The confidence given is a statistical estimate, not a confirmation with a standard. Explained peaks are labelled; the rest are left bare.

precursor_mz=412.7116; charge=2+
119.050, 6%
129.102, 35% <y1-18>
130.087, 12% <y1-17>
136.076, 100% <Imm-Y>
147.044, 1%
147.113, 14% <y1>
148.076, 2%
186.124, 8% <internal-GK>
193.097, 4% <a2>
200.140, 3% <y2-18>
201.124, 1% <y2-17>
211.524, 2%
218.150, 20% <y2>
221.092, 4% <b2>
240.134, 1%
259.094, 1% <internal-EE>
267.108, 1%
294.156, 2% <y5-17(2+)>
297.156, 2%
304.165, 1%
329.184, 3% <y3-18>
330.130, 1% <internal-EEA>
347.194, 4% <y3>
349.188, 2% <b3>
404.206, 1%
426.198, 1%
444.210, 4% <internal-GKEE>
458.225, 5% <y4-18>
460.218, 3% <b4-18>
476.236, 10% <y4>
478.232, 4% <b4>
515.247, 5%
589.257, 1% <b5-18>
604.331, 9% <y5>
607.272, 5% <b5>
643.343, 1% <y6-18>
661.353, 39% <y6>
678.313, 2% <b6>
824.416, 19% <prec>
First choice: YGKEEAK (prob. 0.99)
Modifications: none
Molecular formula: C36H57N9O13
Calculated mass: 823.4076 Da
Error: +1.3 ppm
Bonds covered: 6 of 6
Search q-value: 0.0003
Protein: Glucose-6-phosphate isomerase (pgi, P80860)
Measured neutral mass: 823.409 Da
Residues the ladder does not order: none

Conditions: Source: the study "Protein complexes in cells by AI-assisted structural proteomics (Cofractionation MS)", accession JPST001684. Origin (species): Bacillus subtilis subsp. subtilis str. 168. Recorded for this sample: strain: 168. Digested with trypsin. MS used: Q Exactive.